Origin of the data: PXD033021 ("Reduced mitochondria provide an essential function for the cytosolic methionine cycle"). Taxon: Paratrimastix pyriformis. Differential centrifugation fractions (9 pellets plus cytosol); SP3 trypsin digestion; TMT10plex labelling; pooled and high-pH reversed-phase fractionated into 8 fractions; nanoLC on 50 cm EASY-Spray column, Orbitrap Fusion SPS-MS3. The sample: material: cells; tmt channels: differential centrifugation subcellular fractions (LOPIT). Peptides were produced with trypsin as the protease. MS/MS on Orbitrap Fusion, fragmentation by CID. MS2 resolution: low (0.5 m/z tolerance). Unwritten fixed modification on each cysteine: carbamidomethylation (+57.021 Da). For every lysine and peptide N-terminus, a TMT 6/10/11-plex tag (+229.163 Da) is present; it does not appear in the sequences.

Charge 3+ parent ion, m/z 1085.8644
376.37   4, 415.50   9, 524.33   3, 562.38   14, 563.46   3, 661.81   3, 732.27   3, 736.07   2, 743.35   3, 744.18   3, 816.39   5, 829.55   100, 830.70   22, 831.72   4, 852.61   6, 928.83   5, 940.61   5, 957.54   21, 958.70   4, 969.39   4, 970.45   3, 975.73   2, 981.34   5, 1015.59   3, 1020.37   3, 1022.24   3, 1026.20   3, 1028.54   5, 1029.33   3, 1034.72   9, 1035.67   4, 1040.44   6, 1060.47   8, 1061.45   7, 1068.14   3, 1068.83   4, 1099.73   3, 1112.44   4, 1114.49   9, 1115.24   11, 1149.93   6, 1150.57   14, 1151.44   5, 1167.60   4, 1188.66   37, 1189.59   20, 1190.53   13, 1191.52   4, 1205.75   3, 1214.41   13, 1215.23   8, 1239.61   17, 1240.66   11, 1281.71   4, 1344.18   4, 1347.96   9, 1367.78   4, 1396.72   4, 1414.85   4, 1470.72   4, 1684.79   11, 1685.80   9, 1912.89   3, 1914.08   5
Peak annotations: y6 at 829.55 | b7 at 1188.66 | y6 iso1 at 830.70 | y7 at 957.54 | b7 iso1 at 1189.59 | y3 at 562.38 | b19 2+ at 1214.41 | b12 at 1684.79 | y18 2+ at 1034.72 | b12 iso1 at 1685.80 | y6 2+ at 415.50 | b22 2+ at 1347.96 | b17 2+ at 1114.49 | b6 at 1060.47 | y8 at 1028.54 | b4 at 816.39 | y7-NH3 at 940.61 | y1 at 376.37 | b9-NH3 at 1396.72 | b10 at 1470.72 | y7 iso1 at 958.70 | y9 at 1099.73 | b2 at 524.33 | y3 iso1 at 563.46 | b14 at 1912.89
ID: FFYEDEQPQGDVDLDEAAQPAVGQ(+0.98)K (probable, 95%)
PTMs: deamidation on Q24; Formula: C139[13C]8H217N31[15N]2O50; Error: +1.6 ppm; Backbone bonds with an ion: 13 of 24; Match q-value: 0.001; Species: Paratrimastix pyriformis; Measured neutral mass: 3254.571 Da